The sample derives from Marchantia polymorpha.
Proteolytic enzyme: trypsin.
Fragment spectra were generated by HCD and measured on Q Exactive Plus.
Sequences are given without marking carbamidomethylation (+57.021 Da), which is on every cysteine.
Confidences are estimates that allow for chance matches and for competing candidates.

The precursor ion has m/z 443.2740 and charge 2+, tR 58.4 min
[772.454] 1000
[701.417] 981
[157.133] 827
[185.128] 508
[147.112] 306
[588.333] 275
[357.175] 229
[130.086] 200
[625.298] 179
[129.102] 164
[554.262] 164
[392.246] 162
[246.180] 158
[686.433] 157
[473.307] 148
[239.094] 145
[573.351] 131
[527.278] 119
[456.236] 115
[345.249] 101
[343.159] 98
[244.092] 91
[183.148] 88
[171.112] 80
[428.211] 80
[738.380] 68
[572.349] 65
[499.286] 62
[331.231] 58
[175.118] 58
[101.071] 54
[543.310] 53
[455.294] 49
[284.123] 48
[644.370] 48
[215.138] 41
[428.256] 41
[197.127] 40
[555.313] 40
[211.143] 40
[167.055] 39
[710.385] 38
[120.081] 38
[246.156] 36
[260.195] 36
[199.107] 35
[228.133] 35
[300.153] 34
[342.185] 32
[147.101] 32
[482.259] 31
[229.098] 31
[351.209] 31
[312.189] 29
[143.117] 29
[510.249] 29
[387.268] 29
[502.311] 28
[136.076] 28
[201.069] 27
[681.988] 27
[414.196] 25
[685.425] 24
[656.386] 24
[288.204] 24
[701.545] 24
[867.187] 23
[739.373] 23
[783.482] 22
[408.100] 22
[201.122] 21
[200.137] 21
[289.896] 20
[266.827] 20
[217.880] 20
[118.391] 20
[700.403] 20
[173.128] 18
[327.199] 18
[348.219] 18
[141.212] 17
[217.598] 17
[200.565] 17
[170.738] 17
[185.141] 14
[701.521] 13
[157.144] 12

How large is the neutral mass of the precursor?
Neutral mass = 2 × (m/z − 1.00728) = 884.533 Da.

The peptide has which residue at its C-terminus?
K (lysine).

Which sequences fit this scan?
IALDQVVK (prob. 0.99)

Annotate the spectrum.
147.112: y1 | 246.180: y2 | 345.249: y3 | 473.307: y4 | 588.333: y5 | 701.417: y6 | 351.209: y6 2+ | 772.454: y7 | 185.128: b2 | 129.102: y1-H2O | 130.086: y1-NH3 | 455.294: y4-H2O | 157.133: a2 | 200.137: QV-CO internal | 228.133: QV internal | 244.092: DQ internal | 300.153: ALD internal | 327.199: QVV internal | 343.159: DQV internal | 357.175: LDQ internal | 428.211: ALDQ internal | 101.071: immonium Q

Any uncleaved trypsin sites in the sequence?
None were missed.